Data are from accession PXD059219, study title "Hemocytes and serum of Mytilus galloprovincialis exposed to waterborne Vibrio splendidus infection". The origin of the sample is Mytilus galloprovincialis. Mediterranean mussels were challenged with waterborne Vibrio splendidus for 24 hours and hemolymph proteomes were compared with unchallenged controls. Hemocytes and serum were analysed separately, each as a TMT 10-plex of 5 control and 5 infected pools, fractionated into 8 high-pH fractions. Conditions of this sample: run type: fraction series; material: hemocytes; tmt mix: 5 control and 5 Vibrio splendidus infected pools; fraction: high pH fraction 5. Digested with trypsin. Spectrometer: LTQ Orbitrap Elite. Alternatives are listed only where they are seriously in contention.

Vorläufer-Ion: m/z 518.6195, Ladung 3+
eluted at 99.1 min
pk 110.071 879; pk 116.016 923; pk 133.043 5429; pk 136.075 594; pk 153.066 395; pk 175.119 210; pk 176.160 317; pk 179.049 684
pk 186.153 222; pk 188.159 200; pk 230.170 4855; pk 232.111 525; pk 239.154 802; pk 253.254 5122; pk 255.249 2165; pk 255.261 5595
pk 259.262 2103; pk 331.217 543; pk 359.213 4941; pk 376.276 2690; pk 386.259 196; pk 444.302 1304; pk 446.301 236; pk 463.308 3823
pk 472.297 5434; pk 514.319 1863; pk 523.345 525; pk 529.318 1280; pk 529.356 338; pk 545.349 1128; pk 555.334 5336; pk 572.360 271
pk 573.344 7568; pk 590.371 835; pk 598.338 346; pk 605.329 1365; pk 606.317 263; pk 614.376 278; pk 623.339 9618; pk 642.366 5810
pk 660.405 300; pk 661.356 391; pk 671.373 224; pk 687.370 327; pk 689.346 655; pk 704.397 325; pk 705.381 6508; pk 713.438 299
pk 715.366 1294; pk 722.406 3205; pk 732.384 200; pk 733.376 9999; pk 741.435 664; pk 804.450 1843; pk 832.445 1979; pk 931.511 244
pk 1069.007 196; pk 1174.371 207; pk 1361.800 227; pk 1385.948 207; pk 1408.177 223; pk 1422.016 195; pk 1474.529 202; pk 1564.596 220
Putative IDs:
1. (+229.16)-ELTC(+57.02)VVC(+57.02)SK(+229.16): 99%
Modified residues: a TMT 6/10/11-plex tag on the N-terminus, carbamidomethylation on C4, carbamidomethylation on C7 and a TMT 6/10/11-plex tag on K9 | Chemical formula: C60[13C]8H118N14[15N]2O20S2 | Theoretical neutral mass: 1552.8359 Da | Mass error: +0.5 ppm | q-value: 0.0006 | Order taken from the database: none
Fragment assignments:
  133.043 C(cam) immonium
  230.170 tag ion
  331.217 a1
  359.213 b1
  376.276 y1
  444.302 a2
  463.308 y2
  472.297 b2
  545.349 a3
  555.334 b3-18
  573.344 b3
  605.329 y3-18
  606.317 y3-17
  623.339 y3
  704.397 y4-18
  705.381 y4-17
  715.366 b4-18
  722.406 y4
  733.376 b4
  804.450 y5-17
  832.445 b5
  931.511 b6